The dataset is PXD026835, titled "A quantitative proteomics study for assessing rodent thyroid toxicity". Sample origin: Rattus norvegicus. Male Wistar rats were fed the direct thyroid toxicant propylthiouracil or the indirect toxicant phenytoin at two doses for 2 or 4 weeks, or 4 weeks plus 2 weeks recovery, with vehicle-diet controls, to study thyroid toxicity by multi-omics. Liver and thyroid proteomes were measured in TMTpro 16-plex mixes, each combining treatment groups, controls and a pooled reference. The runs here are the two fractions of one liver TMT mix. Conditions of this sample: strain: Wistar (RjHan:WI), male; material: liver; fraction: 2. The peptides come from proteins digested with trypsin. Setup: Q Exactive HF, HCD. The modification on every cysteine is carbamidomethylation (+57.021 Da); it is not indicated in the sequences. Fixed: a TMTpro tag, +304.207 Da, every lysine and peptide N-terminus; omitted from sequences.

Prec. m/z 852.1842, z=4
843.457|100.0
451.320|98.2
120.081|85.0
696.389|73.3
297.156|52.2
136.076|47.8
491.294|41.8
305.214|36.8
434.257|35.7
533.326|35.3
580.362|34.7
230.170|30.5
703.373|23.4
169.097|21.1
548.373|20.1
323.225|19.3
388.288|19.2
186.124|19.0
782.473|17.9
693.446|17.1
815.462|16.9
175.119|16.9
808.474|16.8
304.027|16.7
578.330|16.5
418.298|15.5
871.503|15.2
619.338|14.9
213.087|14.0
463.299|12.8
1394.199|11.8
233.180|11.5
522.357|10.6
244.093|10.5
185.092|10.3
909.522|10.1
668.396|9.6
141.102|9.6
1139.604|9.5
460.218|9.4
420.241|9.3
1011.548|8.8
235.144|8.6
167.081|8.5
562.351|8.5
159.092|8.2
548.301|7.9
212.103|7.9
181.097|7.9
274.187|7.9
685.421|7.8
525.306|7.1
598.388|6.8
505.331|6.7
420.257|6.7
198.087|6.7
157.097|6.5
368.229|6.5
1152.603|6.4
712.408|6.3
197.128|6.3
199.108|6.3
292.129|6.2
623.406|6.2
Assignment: DAGAPTFMYEFEYRPSFVSAMRPK
Conf.: 0.90
Alternatives: n/a
Mass error: -3.1 ppm; Matched intensity: 31%; Observed mass: 3404.708 Da; Residues the ladder does not order: A2-G3, P5-R14, P15-R22
Fragment assignments: 451.320: y1, 120.081: imm(F), 297.156: int AGAP, 136.076: imm(Y), 305.214: whole tag, 548.373: y2, 619.338: b4, 1394.199: y20^2, 420.241: b1, 548.301: b3, 712.408: y10^2